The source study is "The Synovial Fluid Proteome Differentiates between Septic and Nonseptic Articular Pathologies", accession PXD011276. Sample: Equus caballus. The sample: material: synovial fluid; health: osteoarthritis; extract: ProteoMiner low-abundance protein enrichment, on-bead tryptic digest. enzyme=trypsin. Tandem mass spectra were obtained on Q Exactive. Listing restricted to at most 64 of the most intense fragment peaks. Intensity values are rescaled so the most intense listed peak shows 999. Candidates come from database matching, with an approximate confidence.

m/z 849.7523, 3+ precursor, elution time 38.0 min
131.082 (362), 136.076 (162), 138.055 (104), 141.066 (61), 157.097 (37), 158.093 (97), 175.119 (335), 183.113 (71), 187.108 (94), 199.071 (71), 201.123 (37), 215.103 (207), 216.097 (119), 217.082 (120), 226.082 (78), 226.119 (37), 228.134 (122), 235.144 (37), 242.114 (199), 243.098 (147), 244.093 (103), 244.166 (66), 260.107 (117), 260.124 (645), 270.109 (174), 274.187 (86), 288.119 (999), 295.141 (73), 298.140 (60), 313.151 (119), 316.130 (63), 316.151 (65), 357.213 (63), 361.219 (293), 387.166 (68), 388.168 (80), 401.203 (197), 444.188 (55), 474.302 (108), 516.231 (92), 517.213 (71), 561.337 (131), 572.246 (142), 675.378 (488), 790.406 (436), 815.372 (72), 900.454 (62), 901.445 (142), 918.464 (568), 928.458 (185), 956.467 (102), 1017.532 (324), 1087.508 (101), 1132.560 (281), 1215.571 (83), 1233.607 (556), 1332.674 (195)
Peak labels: a1 = 131.082 | y1-NH3 = 158.093 | y1 = 175.119 | internal-VT-H2O = 183.113 | internal-SV = 187.108 | internal-TD-H2O = 199.071 | internal-VT = 201.123 | internal-DV = 215.103 | internal-SQ = 216.097 | internal-TD = 217.082 | internal-QV = 228.134 | internal-QD = 244.093 | internal-QM = 260.107 | a2 = 260.124 | b2-H2O = 270.109 | y2 = 274.187 | b2 = 288.119 | internal-PSQ-H2O = 295.141 | internal-VTD-H2O = 298.140 | internal-PSQ = 313.151 | internal-VTD = 316.151 | internal-IDK = 357.213 | y3 = 361.219 | internal-QMQ = 388.168 | b3 = 401.203 | internal-PSQM = 444.188 | y4 = 474.302 | b4 = 516.231 | y5 = 561.337 | internal-PSQMQ = 572.246 | y6 = 675.378 | y7 = 790.406 | y8-H2O = 900.454 | y8-NH3 = 901.445 | y8 = 918.464 | b8 = 956.467 | y9 = 1017.532 | b9 = 1087.508 | y10 = 1132.560 | b10 = 1215.571 | y11 = 1233.607 | y12 = 1332.674
Rank 1: (+57.02)-TEIDKPSQMQVTDVQDNSISVR
Reliability: likely
Observed mass: 2546.235 Da